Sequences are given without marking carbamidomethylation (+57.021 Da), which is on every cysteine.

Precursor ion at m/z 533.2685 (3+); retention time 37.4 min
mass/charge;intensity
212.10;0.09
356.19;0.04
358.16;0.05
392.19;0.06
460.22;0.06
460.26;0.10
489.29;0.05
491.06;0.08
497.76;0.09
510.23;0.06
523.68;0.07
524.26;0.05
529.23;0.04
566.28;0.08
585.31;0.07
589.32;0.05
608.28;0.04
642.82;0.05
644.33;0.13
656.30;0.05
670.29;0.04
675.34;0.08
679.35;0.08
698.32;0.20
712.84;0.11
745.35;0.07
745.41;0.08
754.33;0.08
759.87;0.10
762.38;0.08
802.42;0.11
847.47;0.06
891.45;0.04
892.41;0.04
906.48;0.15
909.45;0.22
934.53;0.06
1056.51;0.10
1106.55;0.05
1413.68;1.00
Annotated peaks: 529.23 is y4-18, 585.31 is y9(2+), 642.82 is y10(2+), 675.34 is y5, 698.32 is y11-18(2+), 745.35 is y6-17, 762.38 is y6, 891.45 is y7-18, 892.41 is y7-17, 909.45 is y7, 1056.51 is y8, 1413.68 is y11
First choice: AIEDLFFSKEDQR, 99%
Elemental formula: C71H108N18O24 | Calculated monoisotopic mass: 1596.7784 Da | Precursor error: +3.3 ppm | Backbone bonds with an ion: 7 of 12 | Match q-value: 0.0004 | Protein: Uncharacterized protein (CHLRE_02g119550v5, A0A2K3E3K1) | Measured neutral mass: 1596.784 Da | Order not fixed by the main ion series: A1-I2, K9-R13

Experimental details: Sample species: Chlamydomonas reinhardtii. Sample conditions: material: purified mitochondria; extract: immunoprecipitation eluate. Digested with trypsin. Instrument of acquisition: Q Exactive.